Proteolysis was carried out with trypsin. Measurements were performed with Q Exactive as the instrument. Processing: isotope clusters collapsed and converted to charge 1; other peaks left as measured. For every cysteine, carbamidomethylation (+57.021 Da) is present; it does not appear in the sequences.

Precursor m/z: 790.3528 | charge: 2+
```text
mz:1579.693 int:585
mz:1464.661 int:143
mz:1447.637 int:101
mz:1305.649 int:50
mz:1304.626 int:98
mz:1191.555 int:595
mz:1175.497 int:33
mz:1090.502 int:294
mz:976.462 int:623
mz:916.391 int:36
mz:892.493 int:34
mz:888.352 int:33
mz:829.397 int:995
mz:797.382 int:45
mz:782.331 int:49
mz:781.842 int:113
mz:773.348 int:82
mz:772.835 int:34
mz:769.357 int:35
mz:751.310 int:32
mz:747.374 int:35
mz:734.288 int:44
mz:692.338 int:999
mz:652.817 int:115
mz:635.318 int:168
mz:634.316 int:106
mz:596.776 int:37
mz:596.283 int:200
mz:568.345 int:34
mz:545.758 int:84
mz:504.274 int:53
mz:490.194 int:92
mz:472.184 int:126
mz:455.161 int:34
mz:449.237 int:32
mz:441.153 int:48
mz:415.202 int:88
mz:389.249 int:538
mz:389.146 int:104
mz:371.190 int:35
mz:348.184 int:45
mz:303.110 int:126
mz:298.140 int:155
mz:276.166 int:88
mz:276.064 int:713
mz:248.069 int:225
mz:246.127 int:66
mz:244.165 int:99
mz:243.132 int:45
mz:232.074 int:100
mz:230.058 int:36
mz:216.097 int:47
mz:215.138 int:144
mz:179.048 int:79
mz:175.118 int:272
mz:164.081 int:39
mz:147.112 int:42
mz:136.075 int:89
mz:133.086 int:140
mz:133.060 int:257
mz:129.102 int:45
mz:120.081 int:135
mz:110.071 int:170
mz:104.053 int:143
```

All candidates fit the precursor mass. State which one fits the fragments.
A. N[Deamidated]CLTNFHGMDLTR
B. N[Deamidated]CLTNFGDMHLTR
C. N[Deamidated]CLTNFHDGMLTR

Answer: A, N[Deamidated]CLTNFHGMDLTR. Matched b and y ions: 21 for A, 17 for B and 19 for C.

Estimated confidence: 99%
Annotation:
immonium M: 104.053
immonium H: 110.071
immonium F: 120.081
y1: 175.118
internal LT: 215.138
internal TN: 216.097
a2: 248.069
b2: 276.064
y2: 276.166
b3: 389.146
y3: 389.249
y7++: 415.202
internal HGMD: 441.153
b4-H2O: 472.184
b4: 490.194
y4: 504.274
y9++: 545.758
y10++: 596.283
y5: 635.318
y11++: 652.817
y6: 692.338
b6-NH3: 734.288
b6: 751.310
parent-NH3++: 781.842
y7: 829.397
b7: 888.352
y8: 976.462
y9: 1090.502
y10: 1191.555
y11: 1304.626
y12-NH3: 1447.637
y12: 1464.661
parent: 1579.693